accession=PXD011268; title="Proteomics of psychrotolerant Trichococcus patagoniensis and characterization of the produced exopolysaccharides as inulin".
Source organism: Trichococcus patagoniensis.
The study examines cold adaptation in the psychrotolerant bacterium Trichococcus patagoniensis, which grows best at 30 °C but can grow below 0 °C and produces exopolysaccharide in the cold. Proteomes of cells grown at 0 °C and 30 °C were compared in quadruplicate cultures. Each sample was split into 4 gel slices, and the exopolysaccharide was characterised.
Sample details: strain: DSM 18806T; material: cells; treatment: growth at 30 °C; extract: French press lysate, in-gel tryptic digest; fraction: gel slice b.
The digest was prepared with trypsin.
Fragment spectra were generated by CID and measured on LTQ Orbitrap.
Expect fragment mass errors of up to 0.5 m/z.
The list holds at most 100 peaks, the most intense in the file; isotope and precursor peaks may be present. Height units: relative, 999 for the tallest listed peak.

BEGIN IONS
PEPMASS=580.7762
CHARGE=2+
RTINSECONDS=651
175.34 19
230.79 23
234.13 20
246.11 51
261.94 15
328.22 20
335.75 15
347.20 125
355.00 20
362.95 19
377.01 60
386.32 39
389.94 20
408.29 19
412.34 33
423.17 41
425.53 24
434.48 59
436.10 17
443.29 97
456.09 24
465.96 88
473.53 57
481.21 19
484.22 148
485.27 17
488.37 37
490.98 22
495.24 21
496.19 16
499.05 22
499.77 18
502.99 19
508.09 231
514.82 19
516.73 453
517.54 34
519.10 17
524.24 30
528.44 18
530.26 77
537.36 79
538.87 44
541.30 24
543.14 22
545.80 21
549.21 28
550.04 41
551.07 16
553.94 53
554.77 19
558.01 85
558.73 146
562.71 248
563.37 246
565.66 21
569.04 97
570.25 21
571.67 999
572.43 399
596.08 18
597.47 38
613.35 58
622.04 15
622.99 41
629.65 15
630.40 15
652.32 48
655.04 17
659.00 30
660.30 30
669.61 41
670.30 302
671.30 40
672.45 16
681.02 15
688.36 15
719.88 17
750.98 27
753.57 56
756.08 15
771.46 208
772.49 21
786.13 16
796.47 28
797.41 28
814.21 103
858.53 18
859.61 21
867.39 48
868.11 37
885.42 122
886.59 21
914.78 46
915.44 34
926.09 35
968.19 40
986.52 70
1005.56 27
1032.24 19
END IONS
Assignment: GAFNTGEHTAR
Confidence in the match: 0.99
Other contenders: none found
Modifications: none; Calculated monoisotopic mass: 1159.5370 Da; Error: +0.7 ppm; Bonds covered: 9 of 10; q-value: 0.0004; Protein match: Glycosidase (C8U37_104101, A0A2T5INQ6); Protein positions: 545-555; Species: Trichococcus patagoniensis; Residues the ladder does not order: G1-A2
Ions assigned: 246.11 -> y2; 347.20 -> y3; 484.22 -> y4; 613.35 -> y5; 670.30 -> y6; 771.46 -> y7; 885.42 -> y8; 443.29 -> y8^2; 516.73 -> y9^2; 814.21 -> b8; 915.44 -> b9; 986.52 -> b10; 652.32 -> y6-H2O; 867.39 -> y8-H2O; 530.26 -> b6-H2O; 660.30 -> b7-NH3; 571.67 -> precursor-H2O^2; 485.27 -> y4 13C; 671.30 -> y6 13C; 772.49 -> y7 13C; 886.59 -> y8 13C